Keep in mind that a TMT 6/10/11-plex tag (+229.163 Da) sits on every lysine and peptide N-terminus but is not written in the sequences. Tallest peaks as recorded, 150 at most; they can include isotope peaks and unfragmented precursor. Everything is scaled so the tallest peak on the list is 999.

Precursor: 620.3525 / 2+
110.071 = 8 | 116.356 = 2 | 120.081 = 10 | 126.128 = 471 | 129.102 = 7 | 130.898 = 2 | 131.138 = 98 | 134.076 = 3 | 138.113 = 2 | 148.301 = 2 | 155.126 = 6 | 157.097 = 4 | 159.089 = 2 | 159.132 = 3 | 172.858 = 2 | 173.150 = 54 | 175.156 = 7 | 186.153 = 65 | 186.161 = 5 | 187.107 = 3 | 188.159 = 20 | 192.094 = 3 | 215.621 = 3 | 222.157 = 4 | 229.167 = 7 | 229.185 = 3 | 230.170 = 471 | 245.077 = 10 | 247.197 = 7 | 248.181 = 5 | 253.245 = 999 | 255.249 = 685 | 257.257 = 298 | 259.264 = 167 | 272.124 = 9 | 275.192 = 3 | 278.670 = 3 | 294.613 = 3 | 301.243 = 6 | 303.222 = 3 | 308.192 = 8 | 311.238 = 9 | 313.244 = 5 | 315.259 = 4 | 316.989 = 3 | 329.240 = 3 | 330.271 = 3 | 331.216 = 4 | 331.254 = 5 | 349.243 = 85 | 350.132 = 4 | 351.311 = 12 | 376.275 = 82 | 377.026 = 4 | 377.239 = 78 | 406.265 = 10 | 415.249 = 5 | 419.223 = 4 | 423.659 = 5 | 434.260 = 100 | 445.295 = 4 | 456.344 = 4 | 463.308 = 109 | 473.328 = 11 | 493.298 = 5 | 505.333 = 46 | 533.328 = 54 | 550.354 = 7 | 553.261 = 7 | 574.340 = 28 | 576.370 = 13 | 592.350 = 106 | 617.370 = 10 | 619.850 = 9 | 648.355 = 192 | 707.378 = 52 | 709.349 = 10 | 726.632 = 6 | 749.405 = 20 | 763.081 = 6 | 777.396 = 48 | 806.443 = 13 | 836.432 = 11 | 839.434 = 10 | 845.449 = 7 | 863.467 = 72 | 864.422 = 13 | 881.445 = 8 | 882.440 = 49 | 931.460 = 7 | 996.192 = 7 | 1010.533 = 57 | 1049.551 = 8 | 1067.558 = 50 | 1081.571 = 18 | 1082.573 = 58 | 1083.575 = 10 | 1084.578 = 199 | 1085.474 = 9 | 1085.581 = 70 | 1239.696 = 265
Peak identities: 120.081 [F immonium]; 126.128 [reporter ion]; 131.138 [reporter ion]; 230.170 [cleaved tag]; 272.124 [internal GVD]; 349.243 [a1]; 376.275 [y1]; 377.239 [b1]; 406.265 [a2]; 434.260 [b2]; 445.295 [y2-H2O]; 463.308 [y2]; 505.333 [a3]; 533.328 [b3]; 574.340 [y3-H2O]; 592.350 [y3]; 648.355 [b4]; 707.378 [y4]; 749.405 [a5]; 777.396 [b5]; 806.443 [y5]; 836.432 [a6]; 845.449 [y6-H2O]; 863.467 [y6]; 864.422 [b6]; 1239.696 [p]
Peptide: FGVDESK
Estimated probability: 99%
Formula: C50[13C]8H92N10[15N]2O17; Calculated monoisotopic mass: 1238.6912 Da; Error: -0.6 ppm; Intensity explained: 44%; Observed mass: 1238.690 Da; Order taken from the database: none

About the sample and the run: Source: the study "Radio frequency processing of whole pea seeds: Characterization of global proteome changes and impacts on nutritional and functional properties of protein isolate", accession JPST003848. The biological source of the sample is Lathyrus oleraceus subsp. oleraceus. The sample: material: seed protein isolate. Protease for the digest: trypsin. The mass spectrometer was Q Exactive.